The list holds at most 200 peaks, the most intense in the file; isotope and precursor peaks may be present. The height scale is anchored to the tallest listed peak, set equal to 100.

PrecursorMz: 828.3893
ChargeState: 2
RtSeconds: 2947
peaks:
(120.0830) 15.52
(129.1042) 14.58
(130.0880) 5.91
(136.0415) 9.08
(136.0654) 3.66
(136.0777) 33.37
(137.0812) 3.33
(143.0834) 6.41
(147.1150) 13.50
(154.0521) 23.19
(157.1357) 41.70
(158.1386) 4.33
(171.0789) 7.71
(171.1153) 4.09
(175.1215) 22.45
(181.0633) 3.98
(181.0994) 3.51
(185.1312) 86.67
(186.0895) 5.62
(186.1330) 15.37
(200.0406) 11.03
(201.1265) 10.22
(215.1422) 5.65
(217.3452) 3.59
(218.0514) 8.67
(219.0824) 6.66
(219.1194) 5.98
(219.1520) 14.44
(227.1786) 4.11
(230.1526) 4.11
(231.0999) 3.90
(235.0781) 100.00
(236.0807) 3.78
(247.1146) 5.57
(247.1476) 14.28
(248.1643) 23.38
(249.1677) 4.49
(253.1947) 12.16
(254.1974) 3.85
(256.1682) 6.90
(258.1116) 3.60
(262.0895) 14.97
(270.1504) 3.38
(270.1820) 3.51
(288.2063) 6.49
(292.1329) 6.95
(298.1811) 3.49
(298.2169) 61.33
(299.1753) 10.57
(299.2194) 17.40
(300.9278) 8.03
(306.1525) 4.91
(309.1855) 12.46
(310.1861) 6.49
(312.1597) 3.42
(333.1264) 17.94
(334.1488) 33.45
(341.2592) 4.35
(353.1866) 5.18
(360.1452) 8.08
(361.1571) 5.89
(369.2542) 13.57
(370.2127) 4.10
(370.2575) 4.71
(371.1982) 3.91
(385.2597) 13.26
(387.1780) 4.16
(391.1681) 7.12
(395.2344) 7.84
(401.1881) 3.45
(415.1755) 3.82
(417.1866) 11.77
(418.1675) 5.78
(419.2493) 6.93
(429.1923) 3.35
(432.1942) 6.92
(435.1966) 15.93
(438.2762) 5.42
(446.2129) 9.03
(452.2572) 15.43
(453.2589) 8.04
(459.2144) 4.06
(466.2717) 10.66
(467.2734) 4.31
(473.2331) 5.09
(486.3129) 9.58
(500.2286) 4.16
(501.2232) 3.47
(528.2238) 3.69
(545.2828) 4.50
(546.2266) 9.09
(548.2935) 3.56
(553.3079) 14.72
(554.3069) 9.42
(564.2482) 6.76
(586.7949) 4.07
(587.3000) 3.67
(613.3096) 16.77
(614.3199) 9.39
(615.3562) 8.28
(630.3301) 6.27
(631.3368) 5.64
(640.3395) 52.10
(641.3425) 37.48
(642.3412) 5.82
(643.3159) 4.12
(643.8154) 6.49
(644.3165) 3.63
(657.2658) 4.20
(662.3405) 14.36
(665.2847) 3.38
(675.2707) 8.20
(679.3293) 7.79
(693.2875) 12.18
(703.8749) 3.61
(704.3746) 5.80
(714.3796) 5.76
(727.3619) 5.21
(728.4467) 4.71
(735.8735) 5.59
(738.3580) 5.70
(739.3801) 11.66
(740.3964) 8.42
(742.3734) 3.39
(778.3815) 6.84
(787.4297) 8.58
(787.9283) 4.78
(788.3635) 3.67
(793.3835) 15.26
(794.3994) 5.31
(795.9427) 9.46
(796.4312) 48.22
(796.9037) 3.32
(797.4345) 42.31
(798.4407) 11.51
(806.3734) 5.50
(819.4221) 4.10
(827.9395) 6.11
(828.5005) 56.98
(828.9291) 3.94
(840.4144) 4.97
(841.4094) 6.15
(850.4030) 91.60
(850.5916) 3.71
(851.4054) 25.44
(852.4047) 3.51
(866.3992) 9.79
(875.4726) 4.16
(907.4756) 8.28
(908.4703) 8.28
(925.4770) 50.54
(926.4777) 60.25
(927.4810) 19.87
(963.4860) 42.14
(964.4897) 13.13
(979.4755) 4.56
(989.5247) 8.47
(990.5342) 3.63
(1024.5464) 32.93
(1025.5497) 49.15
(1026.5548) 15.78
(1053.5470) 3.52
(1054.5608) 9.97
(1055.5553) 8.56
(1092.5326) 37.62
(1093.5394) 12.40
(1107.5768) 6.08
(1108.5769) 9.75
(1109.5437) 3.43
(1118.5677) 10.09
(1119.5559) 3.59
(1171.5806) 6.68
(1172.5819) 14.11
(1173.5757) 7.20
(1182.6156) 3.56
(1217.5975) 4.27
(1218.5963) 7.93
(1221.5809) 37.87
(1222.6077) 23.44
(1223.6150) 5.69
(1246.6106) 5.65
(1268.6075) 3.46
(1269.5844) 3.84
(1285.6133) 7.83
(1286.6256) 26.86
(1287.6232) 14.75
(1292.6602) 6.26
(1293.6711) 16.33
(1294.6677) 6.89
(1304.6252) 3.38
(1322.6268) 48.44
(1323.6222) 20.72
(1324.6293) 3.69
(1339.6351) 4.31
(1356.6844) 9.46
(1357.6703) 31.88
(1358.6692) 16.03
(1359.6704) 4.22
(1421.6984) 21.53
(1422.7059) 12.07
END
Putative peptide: SM[+15.9949]VTEEIGMNEMIR (confidence 99%)
Modifications: oxidation on M2
Molecular formula: C66H114N18O25S3
Theoretical neutral mass: 1654.7365 Da
Matched intensity: 27%
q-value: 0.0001
Taxon: Brochothrix thermosphacta
Observed mass: 1654.764 Da
Order not shown by the fragments: S1-M2
Peak assignments:
b2+: 235.0781
y7+: 850.4030
y11+: 1322.6268
y8+: 963.4860
y10+: 1221.5809
y9+: 1092.5326
b3+: 334.1488
y7+ 13C: 851.4054
y1+: 175.1215
y12+: 1421.6984
y11+ 13C: 1323.6222
b4+: 435.1966
y6+: 793.3835
y5+: 662.3405
y8+ 13C: 964.4897
y9+ 13C: 1093.5394
b6+: 693.2875
y12+ 13C: 1422.7059
b4-H2O+: 417.1866
b5-H2O+: 546.2266
b6-H2O+: 675.2707
int. TEE: 360.1452
b2-CH4SO+: 171.0789
y3+: 419.2493
a7+: 778.3815
y2+: 288.2063
b7+: 806.3734
int. TEEI: 473.2331
a3+: 306.1525
int. VTEE: 459.2144
b4-CH4SO+: 371.1982
b2+ 13C: 236.0807
y11+ 13C2: 1324.6293
b7-H2O+: 788.3635
y4+: 548.2935
y7+ 13C2: 852.4047
b7-CH4SO+: 742.3734
b3-CH4SO+: 270.1504
y11-H2O+: 1304.6252
Probable co-eluting peptide: ALIANM[+15.9949]VEGVSTGFTK [z=2] - y1+ 147.1150, b2+ 185.1312, y2+ 248.1643, b3+ 298.2169, b4+ 369.2542, y3+ 395.2344, y4+ 452.2572, y5+ 553.3079, y6+ 640.3395, y8+ 796.4312, y9+ 925.4770, y10+ 1024.5464, y11+ 1171.5806

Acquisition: Recorded for this sample: material: bacterial cells; medium: meat simulation medium; time: exponential growth phase. The digesting enzyme was trypsin. Spectra were acquired by HCD fragmentation; the instrument was Q Exactive HF-X.